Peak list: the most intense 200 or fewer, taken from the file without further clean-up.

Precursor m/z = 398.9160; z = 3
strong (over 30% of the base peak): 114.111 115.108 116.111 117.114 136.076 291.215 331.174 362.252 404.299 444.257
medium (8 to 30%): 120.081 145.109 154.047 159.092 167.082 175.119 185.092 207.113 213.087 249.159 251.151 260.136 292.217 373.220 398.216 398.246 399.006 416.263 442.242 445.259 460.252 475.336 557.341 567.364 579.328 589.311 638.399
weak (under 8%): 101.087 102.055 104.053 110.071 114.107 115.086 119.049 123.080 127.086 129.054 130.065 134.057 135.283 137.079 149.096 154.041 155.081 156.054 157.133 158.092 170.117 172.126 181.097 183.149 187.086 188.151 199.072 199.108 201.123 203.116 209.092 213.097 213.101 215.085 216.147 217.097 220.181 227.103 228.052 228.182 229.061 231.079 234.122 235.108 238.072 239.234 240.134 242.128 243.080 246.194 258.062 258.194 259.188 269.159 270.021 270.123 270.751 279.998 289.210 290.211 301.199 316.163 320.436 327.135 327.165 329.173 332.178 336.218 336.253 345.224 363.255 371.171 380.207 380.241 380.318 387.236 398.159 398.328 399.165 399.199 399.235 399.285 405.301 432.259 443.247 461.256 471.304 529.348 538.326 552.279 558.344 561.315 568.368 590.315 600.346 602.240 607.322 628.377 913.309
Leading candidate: [+144.1021]-ADLIAYLK[+144.1021], very high, 99%
Monoisotopic mass: 1193.7263 Da | Explained intensity: 57% | Cleavages seen: 7 of 7 | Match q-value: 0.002 | From protein: Cytochrome c, somatic (Cycs, P62897) | Observed mass: 1193.726 Da | Order not shown by the fragments: none
Assigned peaks: 291.215 is y1; 404.299 is y2; 567.364 is y3; 638.399 is y4; 216.147 is b1; 331.174 is b2; 444.257 is b3; 557.341 is b4; 628.377 is b5; 188.151 is a1; 416.263 is a3; 529.348 is a4; 207.113 is internal-AY-CO; 235.108 is internal-AY; 136.076 is imm. Y; 145.109 is whole tag; 114.107 is reporter ion; 114.111 is reporter ion; 115.108 is reporter ion; 116.111 is reporter ion; 117.114 is reporter ion; 137.079 is imm. Y isotope; 292.217 is y1 isotope; 332.178 is b2 isotope; 405.301 is y2 isotope; 445.259 is b3 isotope; 558.344 is b4 isotope; 568.368 is y3 isotope

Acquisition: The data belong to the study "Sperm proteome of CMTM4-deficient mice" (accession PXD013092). Biological source: Mus musculus. Recorded for this sample: material: sperm; itraq mix: Cmtm4 knockout and wild type. Enzymatic digestion was performed using trypsin. MS used: Q Exactive.